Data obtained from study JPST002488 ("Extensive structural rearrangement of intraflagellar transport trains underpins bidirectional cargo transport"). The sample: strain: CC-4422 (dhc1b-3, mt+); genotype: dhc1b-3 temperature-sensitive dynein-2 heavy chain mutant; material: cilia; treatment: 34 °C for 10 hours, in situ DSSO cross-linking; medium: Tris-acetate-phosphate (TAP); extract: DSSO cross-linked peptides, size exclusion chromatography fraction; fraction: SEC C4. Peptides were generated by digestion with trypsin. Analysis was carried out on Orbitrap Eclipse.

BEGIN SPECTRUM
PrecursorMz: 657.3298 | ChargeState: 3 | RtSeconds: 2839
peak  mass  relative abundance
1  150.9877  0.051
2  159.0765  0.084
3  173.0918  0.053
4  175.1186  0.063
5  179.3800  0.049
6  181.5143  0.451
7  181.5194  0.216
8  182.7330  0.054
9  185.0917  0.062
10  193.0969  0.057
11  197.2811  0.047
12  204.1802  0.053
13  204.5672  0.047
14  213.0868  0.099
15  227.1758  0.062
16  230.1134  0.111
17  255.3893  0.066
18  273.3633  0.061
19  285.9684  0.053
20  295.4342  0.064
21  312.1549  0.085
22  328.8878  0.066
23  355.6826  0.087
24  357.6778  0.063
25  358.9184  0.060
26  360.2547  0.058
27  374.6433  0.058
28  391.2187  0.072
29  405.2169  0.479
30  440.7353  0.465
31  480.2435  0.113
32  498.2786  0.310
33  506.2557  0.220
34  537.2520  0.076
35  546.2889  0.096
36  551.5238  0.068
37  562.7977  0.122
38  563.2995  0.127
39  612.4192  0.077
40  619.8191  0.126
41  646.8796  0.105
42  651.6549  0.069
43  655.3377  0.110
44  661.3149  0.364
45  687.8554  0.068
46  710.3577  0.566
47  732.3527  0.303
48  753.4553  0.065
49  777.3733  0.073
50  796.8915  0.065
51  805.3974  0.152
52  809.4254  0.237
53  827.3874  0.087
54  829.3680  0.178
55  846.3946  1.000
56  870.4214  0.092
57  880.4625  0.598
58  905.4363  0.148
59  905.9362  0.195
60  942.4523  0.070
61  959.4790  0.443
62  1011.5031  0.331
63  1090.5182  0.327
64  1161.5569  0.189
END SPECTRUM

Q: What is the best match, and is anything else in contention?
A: GRGGAVPDVAMLNADELER
Conf.: firm
Other candidates: -

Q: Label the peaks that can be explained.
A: y1 +R at 175.1186; y4 +ELE at 546.2889; y5 +D at 661.3149; y6 +A at 732.3527; y7 +N at 846.3946; y8 +L at 959.4790; y8 2+ at 480.2435; y9 +M at 1090.5182; y10 +A at 1161.5569; b6 at 498.2786; b8 +PD at 710.3577; b8 2+ at 355.6826; b9 +V at 809.4254; b9 2+ at 405.2169; b10 +A at 880.4625; b10 2+ at 440.7353; b11 +M at 1011.5031; b11 2+ at 506.2557; b12 2+ +L at 562.7977; b13 2+ +N at 619.8191; b14 2+ +A at 655.3377; b16 2+ +DE at 777.3733; y6-H2O 2+ at 357.6778; y7-NH3 at 829.3680; y8-NH3 at 942.4523; y9-NH3 2+ at 537.2520; y17-NH3 2+ at 870.4214; prec-NH3 3+ at 651.6549; int PD-CO at 185.0917; int PD at 213.0868; int VPD at 312.1549; b12 2+ iso1 at 563.2995